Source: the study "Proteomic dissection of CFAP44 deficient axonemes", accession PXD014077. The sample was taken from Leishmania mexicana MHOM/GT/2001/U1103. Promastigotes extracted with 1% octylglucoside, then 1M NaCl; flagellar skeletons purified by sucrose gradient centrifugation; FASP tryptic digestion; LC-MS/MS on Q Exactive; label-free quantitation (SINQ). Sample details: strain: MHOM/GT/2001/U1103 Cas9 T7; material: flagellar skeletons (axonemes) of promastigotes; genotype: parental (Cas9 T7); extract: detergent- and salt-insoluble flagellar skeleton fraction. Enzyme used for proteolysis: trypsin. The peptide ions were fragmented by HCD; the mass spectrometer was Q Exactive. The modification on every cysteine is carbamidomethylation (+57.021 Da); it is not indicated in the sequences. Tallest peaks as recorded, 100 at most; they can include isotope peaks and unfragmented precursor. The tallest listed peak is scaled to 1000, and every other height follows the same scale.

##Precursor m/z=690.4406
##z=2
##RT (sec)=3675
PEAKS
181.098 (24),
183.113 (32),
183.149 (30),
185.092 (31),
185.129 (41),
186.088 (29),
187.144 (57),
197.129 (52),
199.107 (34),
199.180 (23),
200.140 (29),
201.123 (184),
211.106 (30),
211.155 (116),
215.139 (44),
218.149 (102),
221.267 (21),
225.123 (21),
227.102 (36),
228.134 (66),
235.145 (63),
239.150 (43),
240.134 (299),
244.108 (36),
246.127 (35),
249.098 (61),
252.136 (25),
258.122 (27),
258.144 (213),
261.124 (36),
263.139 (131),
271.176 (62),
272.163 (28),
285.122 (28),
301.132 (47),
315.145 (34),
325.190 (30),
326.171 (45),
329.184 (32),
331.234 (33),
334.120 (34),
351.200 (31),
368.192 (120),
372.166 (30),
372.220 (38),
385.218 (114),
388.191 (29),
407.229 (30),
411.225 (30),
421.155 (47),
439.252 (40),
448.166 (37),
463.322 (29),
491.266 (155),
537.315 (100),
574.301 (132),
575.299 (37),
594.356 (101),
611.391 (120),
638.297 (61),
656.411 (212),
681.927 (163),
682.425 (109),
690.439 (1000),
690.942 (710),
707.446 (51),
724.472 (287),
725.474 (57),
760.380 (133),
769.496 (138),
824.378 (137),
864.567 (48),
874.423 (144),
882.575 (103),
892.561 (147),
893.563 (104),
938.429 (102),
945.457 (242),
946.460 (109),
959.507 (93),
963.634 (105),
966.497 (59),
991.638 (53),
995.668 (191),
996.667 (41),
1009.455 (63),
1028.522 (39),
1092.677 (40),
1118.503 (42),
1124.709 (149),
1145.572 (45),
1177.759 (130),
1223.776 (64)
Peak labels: 239.150 -> b2-NH3; 271.176 -> y2-NH3; 272.163 -> AVT internal; 368.192 -> b3-NH3; 372.220 -> y3-NH3; 385.218 -> b3; 594.356 -> b5-NH3; 611.391 -> b5; 656.411 -> y6; 681.927 -> p-NH3^2+; 682.425 -> p-NH3^2+ 13C; 690.439 -> p^2+; 690.942 -> p^2+ 13C; 707.446 -> b6-NH3; 724.472 -> b6; 725.474 -> b6 13C; 769.496 -> y7; 864.567 -> y8-H2O; 882.575 -> y8; 892.561 -> b8; 893.563 -> b8 13C; 963.634 -> a9; 991.638 -> b9; 995.668 -> y9; 996.667 -> y9 13C; 1092.677 -> b10; 1124.709 -> y10; 1223.776 -> y11
Possible identities:
1. RVEILLPAVTLR (99%)
PTMs: none
Theoretical neutral mass: 1378.8660 Da
Mass error: +0.5 ppm
Explained intensity: 50%
Backbone bonds with an ion: 9 of 11